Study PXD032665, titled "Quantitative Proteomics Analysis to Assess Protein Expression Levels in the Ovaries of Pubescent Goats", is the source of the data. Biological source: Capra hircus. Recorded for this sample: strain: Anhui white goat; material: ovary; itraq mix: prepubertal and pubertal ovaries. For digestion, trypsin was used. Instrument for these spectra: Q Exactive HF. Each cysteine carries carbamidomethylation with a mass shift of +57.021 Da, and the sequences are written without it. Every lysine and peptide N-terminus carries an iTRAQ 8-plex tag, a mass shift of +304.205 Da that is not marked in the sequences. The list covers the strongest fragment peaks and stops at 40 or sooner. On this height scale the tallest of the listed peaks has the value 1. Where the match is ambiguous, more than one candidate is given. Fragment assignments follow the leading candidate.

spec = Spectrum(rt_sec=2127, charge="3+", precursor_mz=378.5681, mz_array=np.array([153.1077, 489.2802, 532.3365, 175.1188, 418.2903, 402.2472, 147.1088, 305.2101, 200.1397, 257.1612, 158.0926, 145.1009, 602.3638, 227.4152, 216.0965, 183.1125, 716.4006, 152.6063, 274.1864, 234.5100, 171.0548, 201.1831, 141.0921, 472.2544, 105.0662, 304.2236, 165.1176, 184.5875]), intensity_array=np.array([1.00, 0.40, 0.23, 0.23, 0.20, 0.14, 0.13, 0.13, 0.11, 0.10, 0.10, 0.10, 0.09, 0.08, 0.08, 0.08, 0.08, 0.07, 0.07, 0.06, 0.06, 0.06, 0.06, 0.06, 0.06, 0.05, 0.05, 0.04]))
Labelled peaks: y1-NH3 158.0926, y1 175.1188, int(SQ) 216.0965, y2-NH3 257.1612, y2 274.1864, intact tag 305.2101, y3 402.2472, b1 418.2903, y4-NH3 472.2544, y4 489.2802, b2 532.3365, y5 602.3638, y6 716.4006
Call: LNLSQVR 99%
Modifications: only the fixed ones
Theoretical neutral mass: 1132.6871 Da
Error: -4.1 ppm
Intensity explained: 49%
Backbone bonds with an ion: 6 of 6
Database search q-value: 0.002
Precursor neutral mass: 1132.682 Da